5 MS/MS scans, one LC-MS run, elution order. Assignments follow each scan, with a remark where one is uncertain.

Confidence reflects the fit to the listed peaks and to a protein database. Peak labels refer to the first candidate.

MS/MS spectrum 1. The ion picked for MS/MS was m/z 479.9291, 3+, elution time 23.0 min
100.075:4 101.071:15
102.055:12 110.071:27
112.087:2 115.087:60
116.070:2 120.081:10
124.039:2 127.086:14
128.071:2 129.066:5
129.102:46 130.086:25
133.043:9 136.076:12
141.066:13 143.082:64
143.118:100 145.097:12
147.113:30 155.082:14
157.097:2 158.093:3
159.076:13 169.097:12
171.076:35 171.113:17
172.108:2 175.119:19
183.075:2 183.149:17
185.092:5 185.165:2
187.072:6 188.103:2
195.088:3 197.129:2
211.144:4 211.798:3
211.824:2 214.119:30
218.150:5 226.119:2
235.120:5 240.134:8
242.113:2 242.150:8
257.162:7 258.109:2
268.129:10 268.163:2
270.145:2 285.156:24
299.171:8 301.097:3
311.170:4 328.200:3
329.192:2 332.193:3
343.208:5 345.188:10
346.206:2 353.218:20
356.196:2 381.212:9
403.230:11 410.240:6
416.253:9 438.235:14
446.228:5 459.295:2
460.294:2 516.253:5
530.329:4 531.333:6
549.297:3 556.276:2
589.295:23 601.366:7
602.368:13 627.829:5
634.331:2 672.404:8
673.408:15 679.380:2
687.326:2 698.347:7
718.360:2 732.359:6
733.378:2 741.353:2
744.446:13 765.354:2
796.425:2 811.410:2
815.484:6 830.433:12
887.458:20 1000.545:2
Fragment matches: {"y1 +K": 147.113, "y3 +GQ": 332.193, "y4 +A": 403.230, "y6 +GE": 589.295, "y8 +P(+15.99)K": 830.433, "y9 +G": 887.458, "y10 +I": 1000.545, "y11(2+) +P": 549.297, "y13(2+) +P(+15.99)G": 634.331, "b2 +GL": 171.113, "b5 +P(+15.99)GP": 438.235, "y1-H2O": 129.102, "y1-NH3": 130.086, "y2-H2O": 257.162, "a2": 143.118, "a5": 410.240, "internal GEA": 258.109, "internal P(+15.99)GP": 268.129, "internal GP(+15.99)K": 299.171, "internal GP(+15.99)KG": 356.196, "internal LP(+15.99)GP": 381.212, "internal P(+15.99)KGEAG": 556.276, "immonium Q": 101.071, "immonium E": 102.055}
Possible sequences:
1. GLP(+15.99)GPIGP(+15.99)KGEAGQK - moderate, 70%

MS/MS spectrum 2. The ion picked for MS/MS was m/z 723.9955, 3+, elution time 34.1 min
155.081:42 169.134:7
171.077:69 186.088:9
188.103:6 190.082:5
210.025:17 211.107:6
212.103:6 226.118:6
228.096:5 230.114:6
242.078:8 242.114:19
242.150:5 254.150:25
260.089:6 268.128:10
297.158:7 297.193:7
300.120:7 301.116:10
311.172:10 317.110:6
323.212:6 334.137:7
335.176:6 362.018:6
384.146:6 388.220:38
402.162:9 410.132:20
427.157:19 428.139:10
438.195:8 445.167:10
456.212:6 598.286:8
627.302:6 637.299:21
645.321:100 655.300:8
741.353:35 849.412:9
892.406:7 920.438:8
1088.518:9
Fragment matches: {"y4": 388.220, "y7 +P(+15.99)GS": 645.321, "y9 +GF": 849.412, "b3 +GSD": 260.089, "b4 +G": 317.110, "b5 +Q": 445.167, "b3-H2O": 242.078, "b5-H2O": 427.157, "b5-NH3": 428.139, "internal GTA-H2O": 212.103, "internal GTA": 230.114, "internal P(+15.99)GA": 242.114, "internal P(+15.99)GP": 268.128, "internal DGQ": 301.116}
Possible sequences:
1. GSDGQP(+15.99)GPP(+15.99)GPP(+15.99)GTAGFP(+15.99)GSP(+15.99)GAK - very low, 30%

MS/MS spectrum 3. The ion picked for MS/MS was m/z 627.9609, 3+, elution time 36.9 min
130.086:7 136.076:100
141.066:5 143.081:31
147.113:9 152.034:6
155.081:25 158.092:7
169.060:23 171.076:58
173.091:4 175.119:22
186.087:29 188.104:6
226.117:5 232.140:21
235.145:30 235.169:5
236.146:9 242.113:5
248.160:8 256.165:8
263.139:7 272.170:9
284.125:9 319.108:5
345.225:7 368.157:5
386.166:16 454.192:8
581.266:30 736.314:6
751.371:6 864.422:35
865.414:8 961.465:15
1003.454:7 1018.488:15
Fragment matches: {"y1 +R": 175.119, "y2 +G": 232.140, "y5 +GYE": 581.266, "y7 +GI": 751.371, "y8 +P(+15.99)": 864.422, "y9 +P": 961.465, "y10 +G": 1018.488, "b2 +GQ": 186.087, "b8": 736.314, "b2-NH3": 169.060, "a2": 158.092, "internal P(+15.99)G-CO": 143.081, "internal GP": 155.081, "internal P(+15.99)G": 171.076, "internal PQ": 226.117, "internal QP(+15.99)": 242.113, "internal P(+15.99)GP(+15.99)": 284.125, "internal P(+15.99)GP(+15.99)P(+15.99)G": 454.192, "immonium Y": 136.076}
Possible sequences:
1. GQP(+15.99)GP(+15.99)P(+15.99)GPQGPP(+15.99)GIGYEGR - very low, 35%
2. GQP(+15.99)GPP(+15.99)GP(+15.99)QGPP(+15.99)GIGYEGR - very low, 35%
The fragments leave the site open.

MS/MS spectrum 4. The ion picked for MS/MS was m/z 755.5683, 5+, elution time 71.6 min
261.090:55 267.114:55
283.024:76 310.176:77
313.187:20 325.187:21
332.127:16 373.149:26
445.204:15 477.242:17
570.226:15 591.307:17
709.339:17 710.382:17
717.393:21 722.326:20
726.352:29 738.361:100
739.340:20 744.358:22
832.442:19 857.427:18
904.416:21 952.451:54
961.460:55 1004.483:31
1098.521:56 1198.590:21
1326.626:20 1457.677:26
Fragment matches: {"y2 +YK": 310.176, "y5 +FFL": 717.393, "y7 +ED": 961.460, "y8 +H": 1098.521, "y10 +EV": 1326.626, "y11 +M": 1457.677, "b7": 744.358, "b8 +I": 857.427, "b9 +M(+15.99)": 1004.483, "b17(2+)": 952.451, "b7-H2O": 726.352, "internal ME": 261.090, "internal QAL": 313.187, "internal PVQ": 325.187, "internal SNDK": 445.204}
Possible sequences:
1. LGSNDKEIM(+15.99)KELMEN(+0.98)GPVQALMEVHEDFFLYK picked at isotope +2 - very low, 35%
2. LGSNDKEIMKELM(+15.99)ENGPVQALMEVHEDFFLYK picked at isotope +3 - very low, 30%
3. LGSNDKEIMKELMENGP(+15.99)VQALMEVHEDFFLYK picked at isotope +3 - very low, 10%
4. LGSNDKEIM(+15.99)KELMENGPVQALMEVHEDFFLYK picked at isotope +3 - very low, 10%

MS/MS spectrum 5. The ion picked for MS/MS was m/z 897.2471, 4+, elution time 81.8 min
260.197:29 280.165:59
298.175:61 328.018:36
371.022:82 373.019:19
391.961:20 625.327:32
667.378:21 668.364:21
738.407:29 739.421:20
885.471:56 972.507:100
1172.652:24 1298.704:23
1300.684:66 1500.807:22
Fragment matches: {"y2 +LK": 260.197, "y12": 1298.704, "b6": 625.327, "b7 +I": 738.407, "b8 +F": 885.471, "b9 +S": 972.507, "internal SPL-H2O": 280.165, "internal SPL": 298.175}
Possible sequences:
1. APDKNVIFSPLSISTALAFLSLGAHN(+0.98)TTLTEILK picked at isotope +2 - low, 55%

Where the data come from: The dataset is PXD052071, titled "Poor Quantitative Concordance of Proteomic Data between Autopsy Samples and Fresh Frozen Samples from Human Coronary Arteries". In terms of species, the sample is from Homo sapiens. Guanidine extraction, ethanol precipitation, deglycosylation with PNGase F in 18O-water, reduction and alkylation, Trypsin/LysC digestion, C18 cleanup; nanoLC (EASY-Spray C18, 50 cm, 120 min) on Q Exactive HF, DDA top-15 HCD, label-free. The sample: material: left anterior descending coronary artery, distal segment. Peptides were generated by digestion with trypsin. Precursors were fragmented using HCD; instrument: Q Exactive HF.